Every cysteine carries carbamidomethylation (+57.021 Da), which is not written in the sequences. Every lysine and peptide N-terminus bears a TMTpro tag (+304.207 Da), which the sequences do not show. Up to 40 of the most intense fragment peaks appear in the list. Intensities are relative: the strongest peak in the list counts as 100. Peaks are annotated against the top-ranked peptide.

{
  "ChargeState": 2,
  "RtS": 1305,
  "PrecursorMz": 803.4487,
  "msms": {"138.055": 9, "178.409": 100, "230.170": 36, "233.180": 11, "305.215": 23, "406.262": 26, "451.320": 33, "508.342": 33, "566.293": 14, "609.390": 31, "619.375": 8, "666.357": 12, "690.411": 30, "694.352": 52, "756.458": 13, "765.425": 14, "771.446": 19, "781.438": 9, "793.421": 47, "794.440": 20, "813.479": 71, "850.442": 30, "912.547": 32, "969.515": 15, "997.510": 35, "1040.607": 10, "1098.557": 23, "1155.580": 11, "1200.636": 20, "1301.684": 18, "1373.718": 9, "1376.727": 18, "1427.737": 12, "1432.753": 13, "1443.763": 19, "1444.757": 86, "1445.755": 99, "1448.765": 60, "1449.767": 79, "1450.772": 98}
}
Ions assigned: 451.320 [y1 +K], 508.342 [y2 +G], 609.390 [y3 +T], 756.458 [y4 +F], 813.479 [y5 +G], 912.547 [y6 +V], 1040.607 [y7 +Q], 1200.636 [y8 +C], 406.262 [b1 +T], 566.293 [b2 +C], 694.352 [b3 +Q], 793.421 [b4 +V], 850.442 [b5 +G], 997.510 [b6 +F], 1098.557 [b7 +T], 1155.580 [b8 +G], 666.357 [a3], 765.425 [a4], 969.515 [a6], 794.440 [parent-H2O²⁺], 305.215 [whole tag]
Peptide: TCQVGFTGK [high]
Modifications: only the fixed ones; Chemical formula: C58[13C]14H118N14[15N]4O20S; Calculated mass: 1604.8842 Da; Precursor mass error: -0.8 ppm; Cleavages seen: 8 of 8; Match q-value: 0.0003; Precursor neutral mass: 1604.883 Da; Cleavage: one end was not made by the enzyme

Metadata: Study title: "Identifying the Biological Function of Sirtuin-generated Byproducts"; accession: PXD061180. This one is from Homo sapiens. Recorded for this sample: strain: HCT116; material: cell lysate; extract: soluble fraction after 48-58 °C heat gradient; multiplexed treatments: water control, O-acetyl-ADP-ribose, ADP-ribose, nicotinamide, NAD, AMP (1 mM each). Proteins were cut into peptides with trypsin. Measured on Orbitrap Fusion Lumos (HCD).